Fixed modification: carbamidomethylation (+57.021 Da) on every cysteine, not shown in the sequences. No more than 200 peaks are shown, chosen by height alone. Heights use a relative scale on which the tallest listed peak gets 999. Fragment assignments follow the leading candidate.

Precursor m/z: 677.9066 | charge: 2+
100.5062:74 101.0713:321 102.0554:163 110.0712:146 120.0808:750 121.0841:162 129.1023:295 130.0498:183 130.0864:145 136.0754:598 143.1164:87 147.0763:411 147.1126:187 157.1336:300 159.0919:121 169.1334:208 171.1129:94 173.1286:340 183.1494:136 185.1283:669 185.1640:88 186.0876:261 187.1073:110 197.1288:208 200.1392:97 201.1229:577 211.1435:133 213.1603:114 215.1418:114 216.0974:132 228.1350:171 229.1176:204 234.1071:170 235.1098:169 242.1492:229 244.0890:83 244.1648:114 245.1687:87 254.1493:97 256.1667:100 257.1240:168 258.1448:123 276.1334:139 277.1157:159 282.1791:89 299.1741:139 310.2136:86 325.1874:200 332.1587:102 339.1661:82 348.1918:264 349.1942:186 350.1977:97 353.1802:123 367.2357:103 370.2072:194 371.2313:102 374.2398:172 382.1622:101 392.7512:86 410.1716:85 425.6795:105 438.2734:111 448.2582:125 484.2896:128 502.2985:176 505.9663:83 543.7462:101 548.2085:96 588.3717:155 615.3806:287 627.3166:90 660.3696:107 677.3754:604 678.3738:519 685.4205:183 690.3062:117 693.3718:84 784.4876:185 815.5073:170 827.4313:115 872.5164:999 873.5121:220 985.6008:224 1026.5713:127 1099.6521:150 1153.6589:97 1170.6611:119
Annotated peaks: 147.1126 y1 +K, 374.2398 y3 +NL, 502.2985 y4 +Q, 615.3806 y5 +L, 815.5073 y7 +SI, 872.5164 y8 +G, 985.6008 y9 +L, 1099.6521 y10 +N, 185.1283 b2 +LA, 256.1667 b3 +A, 370.2072 b4 +N, 129.1023 y1-H2O, 130.0864 y1-NH3, 484.2896 y4-H2O, 1153.6589 y11-NH3, 353.1802 b4-NH3, 157.1336 a2, 257.1240 int AAN, 258.1448 int LGS, 371.2313 int LGSI, 101.0713 immonium Q, 873.5121 y8 isotope
Ranking:
1. LAANLGSILQNLK, 99%
PTMs: none
Chemical formula: C60H107N17O18
Error: +0.5 ppm
Intensity explained: 32%
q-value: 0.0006
Specificity: one end was not made by the enzyme
Order not shown by the fragments: L1-A2, S7-I8, N11-L12

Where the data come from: Proteolysis was carried out with trypsin. Ions fragmented via HCD.